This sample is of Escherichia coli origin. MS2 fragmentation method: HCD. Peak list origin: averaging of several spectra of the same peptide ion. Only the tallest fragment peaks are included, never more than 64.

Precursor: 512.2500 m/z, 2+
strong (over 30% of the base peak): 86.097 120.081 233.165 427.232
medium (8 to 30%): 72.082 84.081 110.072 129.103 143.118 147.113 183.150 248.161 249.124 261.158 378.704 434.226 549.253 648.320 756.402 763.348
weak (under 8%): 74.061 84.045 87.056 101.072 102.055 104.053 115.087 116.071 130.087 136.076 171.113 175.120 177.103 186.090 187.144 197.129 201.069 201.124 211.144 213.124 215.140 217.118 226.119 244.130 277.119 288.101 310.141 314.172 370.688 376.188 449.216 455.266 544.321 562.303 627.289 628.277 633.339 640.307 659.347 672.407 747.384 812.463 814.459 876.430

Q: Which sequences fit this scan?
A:
1) FENALGMNK (confidence 99%)

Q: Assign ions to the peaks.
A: 120.081 F immonium; 86.097 L/I immonium; 129.103 y_1-H2O; 763.348 b_7; 249.124 a_2; 84.081 K-NH3 immonium; 143.118 internal LG-CO; 261.158 y_2; 147.113 y_1; 449.216 y_4; 277.119 b_2; 747.384 y_7; 130.087 y_1-NH3; 244.130 y_2-NH3; 102.055 E immonium; 562.303 y_5; 171.113 internal LG; 84.045 E-H2O immonium; 876.430 y_8; 186.090 internal NA; 87.056 N immonium; 104.053 M immonium; 633.339 y_6

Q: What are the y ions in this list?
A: y1, y2, y4, y5, y6, y7 and y8.